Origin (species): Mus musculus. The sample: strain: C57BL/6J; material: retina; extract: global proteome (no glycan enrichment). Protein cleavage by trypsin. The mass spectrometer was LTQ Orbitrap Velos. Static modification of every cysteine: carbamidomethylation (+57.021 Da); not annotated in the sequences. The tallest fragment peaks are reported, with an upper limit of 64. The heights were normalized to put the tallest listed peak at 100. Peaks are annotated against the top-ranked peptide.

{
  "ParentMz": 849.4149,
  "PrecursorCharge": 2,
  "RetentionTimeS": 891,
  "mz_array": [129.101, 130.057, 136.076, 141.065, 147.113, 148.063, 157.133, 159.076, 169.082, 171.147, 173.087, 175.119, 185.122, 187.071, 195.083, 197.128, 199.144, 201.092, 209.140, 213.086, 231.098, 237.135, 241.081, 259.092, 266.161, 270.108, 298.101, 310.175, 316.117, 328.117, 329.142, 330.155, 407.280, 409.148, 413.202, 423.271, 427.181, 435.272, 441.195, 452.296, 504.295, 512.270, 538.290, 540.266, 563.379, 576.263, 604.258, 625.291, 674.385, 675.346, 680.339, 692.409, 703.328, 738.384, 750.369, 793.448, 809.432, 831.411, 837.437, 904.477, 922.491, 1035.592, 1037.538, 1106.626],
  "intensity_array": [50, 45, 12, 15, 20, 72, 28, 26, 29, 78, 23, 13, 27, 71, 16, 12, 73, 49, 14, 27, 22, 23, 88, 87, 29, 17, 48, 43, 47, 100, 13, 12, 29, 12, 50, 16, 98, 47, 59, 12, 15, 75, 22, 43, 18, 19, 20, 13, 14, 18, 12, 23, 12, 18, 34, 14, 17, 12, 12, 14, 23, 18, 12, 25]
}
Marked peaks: y1 = 148.063; a2 = 171.147; b2 = 199.144; y2-H2O = 259.092; y3-H2O = 316.117; b4 = 435.272; b6 = 692.409; b7 = 793.448; b8-H2O = 904.477; b8 = 922.491; b9 = 1035.592; b10 = 1106.626
Rank 1: VVVHKETELAEEGEE 99%
Modified residues: none | Formula: C72H116N18O29 | Backbone bonds with an ion: 8 of 14 | Protein's organism: Mus musculus | Measured neutral mass: 1696.815 Da